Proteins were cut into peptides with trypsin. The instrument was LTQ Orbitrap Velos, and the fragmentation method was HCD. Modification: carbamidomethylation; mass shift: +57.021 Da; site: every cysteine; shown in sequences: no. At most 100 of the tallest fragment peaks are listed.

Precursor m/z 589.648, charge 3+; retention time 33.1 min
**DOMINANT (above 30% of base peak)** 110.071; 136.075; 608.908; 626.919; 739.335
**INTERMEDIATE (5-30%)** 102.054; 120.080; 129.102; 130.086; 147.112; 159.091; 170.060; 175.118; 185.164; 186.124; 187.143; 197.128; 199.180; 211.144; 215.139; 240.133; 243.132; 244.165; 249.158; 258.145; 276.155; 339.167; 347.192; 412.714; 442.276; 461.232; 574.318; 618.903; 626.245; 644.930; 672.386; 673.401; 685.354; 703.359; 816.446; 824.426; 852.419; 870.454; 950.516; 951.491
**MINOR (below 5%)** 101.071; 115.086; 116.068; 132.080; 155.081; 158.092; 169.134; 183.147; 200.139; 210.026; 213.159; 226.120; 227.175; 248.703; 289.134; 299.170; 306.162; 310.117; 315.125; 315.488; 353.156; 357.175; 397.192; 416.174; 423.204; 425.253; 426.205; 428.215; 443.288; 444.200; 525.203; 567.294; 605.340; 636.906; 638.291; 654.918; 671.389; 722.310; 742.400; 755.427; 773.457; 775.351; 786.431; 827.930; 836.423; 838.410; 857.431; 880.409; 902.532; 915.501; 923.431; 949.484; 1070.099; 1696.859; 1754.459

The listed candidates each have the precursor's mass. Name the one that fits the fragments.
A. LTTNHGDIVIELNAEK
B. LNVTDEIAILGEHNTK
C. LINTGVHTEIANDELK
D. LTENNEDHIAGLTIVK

A, which is LTTNHGDIVIELNAEK. Count of matched b and y ions: 12 for A, 2 for B, 2 for C and 2 for D.

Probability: 99%
Assigned peaks: 739.335 (b7), 110.071 (H immonium), 703.359 (y6), 129.102 (y1-H2O), 852.419 (b8), 816.446 (y7), 147.112 (y1), 951.491 (b9), 215.139 (b2), 574.318 (y5), 130.086 (y1-NH3), 347.192 (y3), 258.145 (y2-H2O), 276.155 (y2), 461.232 (y4), 187.143 (a2), 824.426 (a8), 339.167 (int(ELN-H2O)), 197.128 (b2-H2O), 102.054 (E immonium), 685.354 (y6-H2O), 357.175 (int(ELN)), 353.156 (int(TNH)), 567.294 (b5), 428.215 (int(ELNA)), 299.170 (int(LNA)), 722.310 (b7-NH3)